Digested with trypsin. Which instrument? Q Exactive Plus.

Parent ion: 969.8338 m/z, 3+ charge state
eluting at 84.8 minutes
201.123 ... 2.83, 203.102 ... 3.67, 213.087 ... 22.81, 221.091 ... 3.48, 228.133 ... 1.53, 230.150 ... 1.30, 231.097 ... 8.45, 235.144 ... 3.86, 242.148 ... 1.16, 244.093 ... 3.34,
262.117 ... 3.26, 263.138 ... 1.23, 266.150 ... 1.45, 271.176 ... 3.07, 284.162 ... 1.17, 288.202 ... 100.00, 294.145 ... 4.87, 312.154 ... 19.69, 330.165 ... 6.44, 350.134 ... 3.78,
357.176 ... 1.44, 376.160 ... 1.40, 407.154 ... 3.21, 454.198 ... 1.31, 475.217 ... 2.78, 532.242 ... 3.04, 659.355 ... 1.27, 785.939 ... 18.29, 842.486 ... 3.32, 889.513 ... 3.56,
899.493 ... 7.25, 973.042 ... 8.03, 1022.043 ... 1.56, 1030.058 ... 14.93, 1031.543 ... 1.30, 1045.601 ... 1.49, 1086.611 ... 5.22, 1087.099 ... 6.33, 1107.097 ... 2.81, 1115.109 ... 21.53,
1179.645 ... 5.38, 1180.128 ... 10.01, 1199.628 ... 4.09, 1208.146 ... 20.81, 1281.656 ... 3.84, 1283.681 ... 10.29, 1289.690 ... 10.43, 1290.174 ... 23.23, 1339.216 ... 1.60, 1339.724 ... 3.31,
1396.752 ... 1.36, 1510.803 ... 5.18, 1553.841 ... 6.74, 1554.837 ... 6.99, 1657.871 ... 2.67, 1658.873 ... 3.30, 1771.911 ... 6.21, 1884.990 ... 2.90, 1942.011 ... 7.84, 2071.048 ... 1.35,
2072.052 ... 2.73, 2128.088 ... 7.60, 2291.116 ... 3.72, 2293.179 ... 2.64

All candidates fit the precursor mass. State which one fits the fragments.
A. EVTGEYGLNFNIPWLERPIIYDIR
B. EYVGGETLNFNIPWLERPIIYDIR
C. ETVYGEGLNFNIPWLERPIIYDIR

C fits best.

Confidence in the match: high, 90%
Labelled peaks:
ion	m/z
y2	288.202
y7	889.513
y8	1045.601
y12(2+)	785.939
y13(2+)	842.486
y14(2+)	899.493
y15(2+)	973.042
y16(2+)	1030.058
y17(2+)	1086.611
y18(2+)	1115.109
y19(2+)	1179.645
y20(2+)	1208.146
y21(2+)	1289.690
y22(2+)	1339.216
b2	231.097
b3	330.165
y2-NH3	271.176
y12-NH3	1553.841
y20-NH3(2+)	1199.628
b2-H2O	213.087
b3-H2O	312.154
b4-H2O	475.217
b5-H2O	532.242
a2	203.102
internal TV	201.123
internal YG	221.091
internal LN	228.133
internal VY-CO	235.144
internal GEG	244.093
internal NF	262.117
internal VY	263.138
internal YGE	350.134
internal GEGL	357.176
internal NFN	376.160
internal YGEG	407.154
y22(2+) 13C	1339.724
y12-NH3 13C	1554.837